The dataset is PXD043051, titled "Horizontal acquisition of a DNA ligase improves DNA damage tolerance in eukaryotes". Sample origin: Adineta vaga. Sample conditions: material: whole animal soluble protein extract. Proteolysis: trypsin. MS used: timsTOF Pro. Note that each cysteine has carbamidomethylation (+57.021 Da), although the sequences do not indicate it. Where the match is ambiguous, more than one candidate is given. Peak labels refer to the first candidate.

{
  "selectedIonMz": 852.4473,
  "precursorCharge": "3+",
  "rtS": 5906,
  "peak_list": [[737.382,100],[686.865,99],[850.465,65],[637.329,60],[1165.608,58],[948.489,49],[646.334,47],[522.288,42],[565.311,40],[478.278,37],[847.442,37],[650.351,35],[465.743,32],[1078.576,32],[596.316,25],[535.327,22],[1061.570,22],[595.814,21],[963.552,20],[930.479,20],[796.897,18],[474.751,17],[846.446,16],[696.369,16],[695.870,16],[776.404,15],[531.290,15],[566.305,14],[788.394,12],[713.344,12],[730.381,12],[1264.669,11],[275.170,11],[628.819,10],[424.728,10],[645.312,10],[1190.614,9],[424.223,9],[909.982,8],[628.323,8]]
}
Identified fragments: 275.170 = y2 +QK; 963.552 = y8; 948.489 = b8; 474.751 = b8++; 1061.570 = b9 +L; 531.290 = b9++; 1190.614 = b10 +E; 595.814 = b10++; 796.897 = b14++; 930.479 = b8-H2O; 465.743 = b8-H2O++; 522.288 = b9-H2O++; 788.394 = b14-NH3++; 846.446 = p-H2O+++; 596.316 = b10++ isotope
Possible identities: {"TGPLWQHKLEIDSSNGKYILQK": "weak, 60%", "none of these": "weak, 40%"}
Precursor neutral mass: 2554.320 Da